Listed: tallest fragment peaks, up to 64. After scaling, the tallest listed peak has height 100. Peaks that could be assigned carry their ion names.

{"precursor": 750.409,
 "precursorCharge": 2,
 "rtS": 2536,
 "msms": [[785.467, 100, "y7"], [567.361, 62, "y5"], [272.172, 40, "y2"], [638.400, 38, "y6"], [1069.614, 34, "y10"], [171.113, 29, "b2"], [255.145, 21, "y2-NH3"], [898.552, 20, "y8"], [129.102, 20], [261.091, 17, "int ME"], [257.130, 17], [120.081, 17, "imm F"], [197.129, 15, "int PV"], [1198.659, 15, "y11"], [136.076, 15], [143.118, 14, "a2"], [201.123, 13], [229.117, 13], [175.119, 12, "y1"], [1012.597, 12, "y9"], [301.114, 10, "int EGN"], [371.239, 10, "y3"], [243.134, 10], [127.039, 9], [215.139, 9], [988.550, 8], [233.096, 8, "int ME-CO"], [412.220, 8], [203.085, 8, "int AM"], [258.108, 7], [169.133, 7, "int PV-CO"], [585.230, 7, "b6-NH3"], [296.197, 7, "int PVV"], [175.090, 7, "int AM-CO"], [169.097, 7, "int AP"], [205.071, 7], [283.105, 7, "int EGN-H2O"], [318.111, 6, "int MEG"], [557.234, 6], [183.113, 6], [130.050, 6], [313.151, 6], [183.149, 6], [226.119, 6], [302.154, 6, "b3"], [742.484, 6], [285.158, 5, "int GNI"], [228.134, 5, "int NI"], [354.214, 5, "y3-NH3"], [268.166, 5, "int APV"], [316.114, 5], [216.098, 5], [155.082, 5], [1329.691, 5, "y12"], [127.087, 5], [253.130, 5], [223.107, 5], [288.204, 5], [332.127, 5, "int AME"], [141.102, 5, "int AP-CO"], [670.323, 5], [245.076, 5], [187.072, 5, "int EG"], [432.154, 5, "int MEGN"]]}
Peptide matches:
1) VAMEGNIFAPVVPR | secure
Mods: none
Calculated mass: 1498.7966 Da
Explained intensity: 72%
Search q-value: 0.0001
Precursor neutral mass: 1498.803 Da

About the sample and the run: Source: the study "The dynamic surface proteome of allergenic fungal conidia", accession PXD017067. The sample: organism: Alternaria alternata; material: resting conidia. Digested with trypsin. Run on Q Exactive.